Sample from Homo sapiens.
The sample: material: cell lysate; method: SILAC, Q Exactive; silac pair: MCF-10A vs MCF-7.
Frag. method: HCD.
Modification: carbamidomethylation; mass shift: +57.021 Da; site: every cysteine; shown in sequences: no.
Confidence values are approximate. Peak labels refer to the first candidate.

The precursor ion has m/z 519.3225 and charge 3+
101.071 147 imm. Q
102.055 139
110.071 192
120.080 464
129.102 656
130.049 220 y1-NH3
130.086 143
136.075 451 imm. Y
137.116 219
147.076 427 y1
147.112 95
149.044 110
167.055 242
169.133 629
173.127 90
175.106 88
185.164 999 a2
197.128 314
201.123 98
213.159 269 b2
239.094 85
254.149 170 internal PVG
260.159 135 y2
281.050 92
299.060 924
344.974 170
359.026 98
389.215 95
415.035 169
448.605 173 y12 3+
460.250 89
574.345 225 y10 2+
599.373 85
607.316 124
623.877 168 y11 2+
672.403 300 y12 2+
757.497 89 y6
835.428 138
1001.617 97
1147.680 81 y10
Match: LVPVGYGIKKLQIQ (very likely)
Error: -2.6 ppm; Bond coverage: 6 of 13; Protein: Elongation factor 1-beta (EEF1B2, P24534); Position in protein: 177-190; Protein's organism: Homo sapiens; Neutral mass: 1554.946 Da; Order taken from the database: L1-V2, G5-I8, K9-Q12